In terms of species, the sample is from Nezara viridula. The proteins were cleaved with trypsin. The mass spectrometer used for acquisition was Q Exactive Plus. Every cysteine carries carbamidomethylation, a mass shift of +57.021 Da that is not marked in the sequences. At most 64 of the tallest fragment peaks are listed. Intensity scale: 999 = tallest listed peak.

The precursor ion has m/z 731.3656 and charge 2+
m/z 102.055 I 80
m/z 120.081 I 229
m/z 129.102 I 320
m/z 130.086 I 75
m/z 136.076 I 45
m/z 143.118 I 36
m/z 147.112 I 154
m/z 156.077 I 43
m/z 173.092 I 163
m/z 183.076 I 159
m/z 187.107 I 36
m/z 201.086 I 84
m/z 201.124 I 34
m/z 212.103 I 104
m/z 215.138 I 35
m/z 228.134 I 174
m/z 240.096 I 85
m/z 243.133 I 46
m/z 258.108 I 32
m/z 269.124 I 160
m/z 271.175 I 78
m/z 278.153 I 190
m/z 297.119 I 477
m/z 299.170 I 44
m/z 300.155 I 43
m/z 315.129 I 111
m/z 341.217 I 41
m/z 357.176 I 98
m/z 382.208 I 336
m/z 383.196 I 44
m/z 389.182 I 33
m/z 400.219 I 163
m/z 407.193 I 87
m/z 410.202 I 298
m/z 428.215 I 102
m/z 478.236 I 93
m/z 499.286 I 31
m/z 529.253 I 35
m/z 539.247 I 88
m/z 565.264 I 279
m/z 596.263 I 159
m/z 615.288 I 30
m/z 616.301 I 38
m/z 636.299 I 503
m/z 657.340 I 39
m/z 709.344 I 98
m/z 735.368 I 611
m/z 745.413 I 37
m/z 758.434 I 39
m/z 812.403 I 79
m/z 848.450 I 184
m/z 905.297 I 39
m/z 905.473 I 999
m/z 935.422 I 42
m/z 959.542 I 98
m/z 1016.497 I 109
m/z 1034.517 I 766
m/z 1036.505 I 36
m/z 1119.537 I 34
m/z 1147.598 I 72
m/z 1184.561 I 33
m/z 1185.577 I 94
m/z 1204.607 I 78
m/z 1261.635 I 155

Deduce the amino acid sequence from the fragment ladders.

Precursor record: m/z 731.3656 | charge 2+ | neutral mass 1460.717 Da.

Starting from water plus a proton (19.018), the y series reads from the C-terminus:
y1 147.112: +128.094 = K
y2 278.153: +131.041 = M
y3 407.193: +129.040 = E
y4 478.236: +71.043 = A
y5 565.264: +87.028 = S
y6 636.299: +71.035 = A
y7 735.368: +99.069 = V
y8 848.450: +113.082 = L/I
y9 905.473: +57.023 = G
y10 1034.517: +129.044 = E
y11 1147.598: +113.081 = L/I
y12 1204.607: +57.009 = G
y13 1261.635: +57.028 = G
Between the last y ion and the whole peptide (MH+): 200.09 = a gap that could be A + E

b ladder from the N-terminus, baseline proton = 1.007:
b2 201.086: +200.079 = a gap that could be A + E
b3 258.108: +57.022 = G
b4 315.129: +57.021 = G
b5 428.215: +113.086 = L/I

Together the steps give [200.079 Da]GGLEGLVASAEMK, with each open stretch written as its mass. Mass does not tell L from I, so L stands for either.

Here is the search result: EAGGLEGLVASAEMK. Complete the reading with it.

EA accounts for the 200.079 gap (calc. 200.080).
Total: 1460.718 Da calculated, 1460.717 Da from the precursor.

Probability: 99%
Annotated peaks:
mz,ion
905.473,y9
1034.517,y10
735.368,y7
636.299,y6
297.119,b4-H2O
129.102,y1-H2O
410.202,b5-H2O
565.264,y5
278.153,y2
848.450,y8
228.134,internal GGL
173.092,a2
400.219,a5
596.263,b7-H2O
183.076,b2-H2O
1261.635,y13
147.112,y1
315.129,b4
1016.497,y10-H2O
428.215,b5
709.344,b8-H2O
357.176,internal GGLE
478.236,y4
539.247,b6-H2O
407.193,y3
240.096,b3-H2O
201.086,b2
102.055,a1
1204.607,y12
130.086,y1-NH3
1147.598,y11
243.133,internal LE
299.170,internal AGGL
300.155,internal GLE
341.217,internal GLVA
215.138,internal LE-CO
389.182,y3-H2O
258.108,b3